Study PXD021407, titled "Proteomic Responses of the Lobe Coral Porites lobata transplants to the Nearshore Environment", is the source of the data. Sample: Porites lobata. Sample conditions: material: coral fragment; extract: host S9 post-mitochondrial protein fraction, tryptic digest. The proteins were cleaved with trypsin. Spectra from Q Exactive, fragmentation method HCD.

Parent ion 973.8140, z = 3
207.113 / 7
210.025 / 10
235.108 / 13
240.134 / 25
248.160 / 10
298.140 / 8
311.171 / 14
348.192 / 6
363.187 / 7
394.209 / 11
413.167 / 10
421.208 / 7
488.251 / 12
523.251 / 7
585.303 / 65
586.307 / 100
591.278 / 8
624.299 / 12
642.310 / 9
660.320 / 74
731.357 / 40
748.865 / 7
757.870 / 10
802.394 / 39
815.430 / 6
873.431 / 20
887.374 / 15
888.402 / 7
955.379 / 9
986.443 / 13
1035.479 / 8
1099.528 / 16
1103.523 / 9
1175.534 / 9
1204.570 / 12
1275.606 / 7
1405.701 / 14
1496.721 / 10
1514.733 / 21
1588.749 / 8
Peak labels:
ion	m/z
y2 +TK	248.16
y3 +D	363.19
y6 +PAE	660.32
y7 +A	731.36
y8 +A	802.39
y9 +A	873.43
y11 +ET	1103.52
y12 +T	1204.57
y13 +A	1275.61
y16 +PAA	1514.73
y16(2+)	757.87
b2 +AY	235.11
b3 +L	348.19
b5 +EN	591.28
b8 +PEA	888.40
b9 +F	1035.48
b13	1405.70
y6-H2O	642.31
y16-H2O	1496.72
y16-H2O(2+)	748.87
b11-H2O	1175.53
a2	207.11
internal PAA	240.13
internal PEA	298.14
internal PAAA	311.17
internal PAED	413.17
Peptide: AYLENPEAFASLVPAAATETAAAPAEDTK
ID confidence: 0.99
Formula: C129H199N31O46
Error: +0.6 ppm
Protein match: Large ribosomal subunit protein uL10 (PLOB_00030034, A0ABN8NVA5)
Organism: Porites lobata
Order taken from the database: A1-Y2, E4-N5, P6-A8, A10-V13, P14-A16, E19-T20, P24-E26, T28-K29